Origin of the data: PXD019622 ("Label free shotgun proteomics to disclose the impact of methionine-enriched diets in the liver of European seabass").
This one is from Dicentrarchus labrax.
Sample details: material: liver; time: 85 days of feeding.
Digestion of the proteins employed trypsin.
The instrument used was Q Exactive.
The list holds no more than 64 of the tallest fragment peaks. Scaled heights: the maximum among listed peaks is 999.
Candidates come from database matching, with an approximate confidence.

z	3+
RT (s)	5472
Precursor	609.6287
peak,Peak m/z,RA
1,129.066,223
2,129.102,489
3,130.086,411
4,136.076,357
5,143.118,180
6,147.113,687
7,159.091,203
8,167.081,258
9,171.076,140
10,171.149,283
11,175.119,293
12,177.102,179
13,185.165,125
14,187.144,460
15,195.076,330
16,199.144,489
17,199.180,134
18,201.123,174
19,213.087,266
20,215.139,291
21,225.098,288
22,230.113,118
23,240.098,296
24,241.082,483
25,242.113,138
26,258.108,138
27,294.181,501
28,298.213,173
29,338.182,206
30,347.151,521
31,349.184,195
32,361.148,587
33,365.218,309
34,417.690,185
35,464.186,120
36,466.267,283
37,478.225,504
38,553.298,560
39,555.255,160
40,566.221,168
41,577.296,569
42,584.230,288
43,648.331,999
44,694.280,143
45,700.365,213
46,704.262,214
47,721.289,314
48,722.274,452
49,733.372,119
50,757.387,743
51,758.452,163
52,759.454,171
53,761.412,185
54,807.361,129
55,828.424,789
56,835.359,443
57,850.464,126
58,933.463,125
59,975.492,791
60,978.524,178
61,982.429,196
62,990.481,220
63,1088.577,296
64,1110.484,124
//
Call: QEEQSHLFAGFSTAFK - 99%
Modifications: none | Molecular formula: C83H119N21O26 | Monoisotopic mass: 1825.8635 Da | Mass error: +0.4 ppm | Bond coverage: 11 of 15 | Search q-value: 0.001 | Taxon: Dicentrarchus labrax
Fragment matches: 129.066: AG internal | 129.102: y1-H2O | 130.086: y1-NH3 | 147.113: y1 | 225.098: SH internal | 230.113: a2 | 240.098: b2-H2O | 241.082: b2-NH3 | 258.108: b2 | 294.181: y2 | 338.182: SHL internal | 361.148: b6-H2O 2+ | 365.218: y3 | 417.690: b7-H2O 2+ | 466.267: y4 | 553.298: y5 | 555.255: b10-H2O 2+ | 584.230: b5-H2O | 700.365: y6 | 721.289: b6-H2O | 722.274: b6-NH3 | 757.387: y7 | 828.424: y8 | 835.359: b7-NH3 | 975.492: y9 | 982.429: b8-NH3 | 1088.577: y10 | 1110.484: b10-NH3